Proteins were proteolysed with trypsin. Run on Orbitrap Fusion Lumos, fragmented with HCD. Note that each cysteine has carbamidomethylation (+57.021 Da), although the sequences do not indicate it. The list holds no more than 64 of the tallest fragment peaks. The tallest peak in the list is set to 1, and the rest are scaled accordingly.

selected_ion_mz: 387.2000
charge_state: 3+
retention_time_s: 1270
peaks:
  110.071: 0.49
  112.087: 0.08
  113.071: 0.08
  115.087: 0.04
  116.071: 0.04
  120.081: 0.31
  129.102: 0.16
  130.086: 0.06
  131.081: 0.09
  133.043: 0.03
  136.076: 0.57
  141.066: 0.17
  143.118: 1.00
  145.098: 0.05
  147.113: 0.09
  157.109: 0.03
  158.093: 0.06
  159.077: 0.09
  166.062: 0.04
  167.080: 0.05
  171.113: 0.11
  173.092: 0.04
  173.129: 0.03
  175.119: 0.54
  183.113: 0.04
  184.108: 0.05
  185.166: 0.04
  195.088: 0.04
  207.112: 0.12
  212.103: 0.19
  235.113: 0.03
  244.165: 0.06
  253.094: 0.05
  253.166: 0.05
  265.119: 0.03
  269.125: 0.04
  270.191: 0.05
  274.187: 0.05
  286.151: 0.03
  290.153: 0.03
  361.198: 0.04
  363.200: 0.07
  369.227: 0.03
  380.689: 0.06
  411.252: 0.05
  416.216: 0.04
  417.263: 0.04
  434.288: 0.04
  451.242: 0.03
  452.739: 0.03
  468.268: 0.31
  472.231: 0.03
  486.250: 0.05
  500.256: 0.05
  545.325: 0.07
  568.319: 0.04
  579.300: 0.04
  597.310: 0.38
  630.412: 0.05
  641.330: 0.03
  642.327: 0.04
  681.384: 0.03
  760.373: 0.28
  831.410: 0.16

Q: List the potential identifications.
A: GIGTAYEGHVR (confidence 99%)

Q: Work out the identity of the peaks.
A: 175.12 y1 +R | 274.19 y2 +V | 468.27 y4 +GH | 597.31 y5 +E | 760.37 y6 +Y | 380.69 y6++ | 831.41 y7 +A | 171.11 b2 +GI | 157.11 y1-H2O | 158.09 y1-NH3 | 451.24 y4-NH3 | 579.30 y5-H2O | 290.15 y5-H2O++ | 143.12 a2 | 131.08 GT-CO internal | 141.07 GT-H2O internal | 145.10 TA-CO internal | 159.08 GT internal | 173.09 TA internal | 195.09 GH internal | 110.07 immonium H | 112.09 immonium R-NH3 | 136.08 immonium Y

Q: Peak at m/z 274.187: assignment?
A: The peak at m/z 274.187 is the ion y2, which here means the last 2 residues (VR), charge 1+.

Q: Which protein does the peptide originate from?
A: Serine/threonine-protein kinase MRCK alpha (CDC42BPA, Q5VT25), residues 1080 to 1090.

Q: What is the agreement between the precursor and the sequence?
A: The mass error is 0.0 ppm, as the calculated m/z is 387.2000.

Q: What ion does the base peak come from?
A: Peak at m/z 143.118, assigned a2: the first 2 residues (GI), charge 1+, minus CO.